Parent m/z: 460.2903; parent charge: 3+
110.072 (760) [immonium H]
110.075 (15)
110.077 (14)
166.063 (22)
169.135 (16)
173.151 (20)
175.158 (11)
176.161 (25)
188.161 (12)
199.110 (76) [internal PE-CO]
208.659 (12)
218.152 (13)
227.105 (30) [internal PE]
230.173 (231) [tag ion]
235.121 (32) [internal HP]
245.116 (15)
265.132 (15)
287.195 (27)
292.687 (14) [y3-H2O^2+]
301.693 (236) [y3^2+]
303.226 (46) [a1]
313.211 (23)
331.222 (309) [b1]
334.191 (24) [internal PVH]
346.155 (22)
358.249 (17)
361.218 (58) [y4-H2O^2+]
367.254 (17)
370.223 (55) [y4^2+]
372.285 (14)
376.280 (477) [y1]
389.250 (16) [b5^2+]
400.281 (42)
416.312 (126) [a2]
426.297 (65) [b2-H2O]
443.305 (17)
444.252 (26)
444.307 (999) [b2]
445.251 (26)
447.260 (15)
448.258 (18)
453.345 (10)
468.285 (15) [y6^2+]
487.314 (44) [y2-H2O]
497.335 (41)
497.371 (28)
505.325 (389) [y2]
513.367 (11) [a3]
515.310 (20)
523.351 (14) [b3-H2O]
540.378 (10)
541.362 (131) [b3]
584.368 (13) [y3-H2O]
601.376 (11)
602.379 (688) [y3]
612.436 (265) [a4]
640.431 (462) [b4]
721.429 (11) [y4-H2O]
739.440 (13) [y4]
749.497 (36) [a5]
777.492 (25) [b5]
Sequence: [TMT6plex]-TIPVHPEK[TMT6plex]
Probability: 99%
Mods: a TMT 6/10/11-plex tag on the N-terminus and a TMT 6/10/11-plex tag on K8
Molecular formula: C58[13C]8H109N13[15N]2O16
Matched intensity: 91%
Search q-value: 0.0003
Taxon: Desulfitobacterium hafniense
Neutral mass: 1377.849 Da
Specificity: one end was not made by the enzyme
Order taken from the database: none

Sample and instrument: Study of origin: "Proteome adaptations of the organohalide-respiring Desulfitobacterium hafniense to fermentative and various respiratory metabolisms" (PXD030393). Species: Desulfitobacterium hafniense DCB-2. Conditions of this sample: strain: DCB-2; material: cells; extract: OFF-Gel peptide fraction; fraction: 09. The enzyme used for digestion was trypsin. Fragmentation by HCD; spectra measured on Orbitrap Fusion Lumos.